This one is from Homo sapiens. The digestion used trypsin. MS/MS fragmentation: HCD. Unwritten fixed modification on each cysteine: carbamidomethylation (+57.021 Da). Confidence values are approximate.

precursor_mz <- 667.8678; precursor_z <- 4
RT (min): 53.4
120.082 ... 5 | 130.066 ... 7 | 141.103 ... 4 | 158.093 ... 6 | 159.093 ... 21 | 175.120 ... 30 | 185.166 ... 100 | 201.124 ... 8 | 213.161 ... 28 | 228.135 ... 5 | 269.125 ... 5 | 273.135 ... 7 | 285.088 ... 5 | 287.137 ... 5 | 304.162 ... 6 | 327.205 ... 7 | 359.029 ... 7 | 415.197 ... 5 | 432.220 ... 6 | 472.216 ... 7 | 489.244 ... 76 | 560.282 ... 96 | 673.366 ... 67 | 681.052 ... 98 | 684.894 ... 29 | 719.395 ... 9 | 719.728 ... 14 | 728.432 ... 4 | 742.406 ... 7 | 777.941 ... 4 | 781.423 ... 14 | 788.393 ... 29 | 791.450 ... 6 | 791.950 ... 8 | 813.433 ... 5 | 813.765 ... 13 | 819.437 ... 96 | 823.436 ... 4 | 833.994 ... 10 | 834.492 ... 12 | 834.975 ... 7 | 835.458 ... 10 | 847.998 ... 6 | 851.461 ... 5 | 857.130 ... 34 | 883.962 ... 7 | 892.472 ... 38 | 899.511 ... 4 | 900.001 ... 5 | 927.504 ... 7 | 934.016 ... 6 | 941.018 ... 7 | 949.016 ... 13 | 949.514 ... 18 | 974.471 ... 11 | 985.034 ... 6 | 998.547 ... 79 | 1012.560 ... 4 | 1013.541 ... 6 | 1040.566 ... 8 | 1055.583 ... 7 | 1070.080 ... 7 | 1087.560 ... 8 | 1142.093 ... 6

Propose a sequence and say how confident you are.
  VLNWDSRTLVRLQLWDIAGQER - 0.99

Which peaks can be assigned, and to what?
y1 at 175.120 | y2 at 304.162 | y3 at 432.220 | y4 at 489.244 | y5 at 560.282 | y6 at 673.366 | y7 at 788.393 | y8 at 974.471 | y9 at 1087.560 | y15 2+ at 899.511 | y17 3+ at 681.052 | y18 3+ at 719.395 | y19 3+ at 781.423 | y20 3+ at 819.437 | y21 3+ at 857.130 | b2 at 213.161 | b3 at 327.205 | b13 2+ at 791.450 | b14 2+ at 847.998 | b16 2+ at 998.547 | y1-NH3 at 158.093 | y2-NH3 at 287.137 | y3-NH3 at 415.197 | y4-NH3 at 472.216 | y17-NH3 2+ at 1012.560 | y18-NH3 2+ at 1070.080 | a2 at 185.166 | internal LN at 228.135 | immonium W at 159.093 | y18 3+ M+1 at 719.728 | b13 2+ M+1 at 791.950

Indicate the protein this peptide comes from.
Ras-related protein Rab-32 (RAB32, Q13637), residues 66 to 87.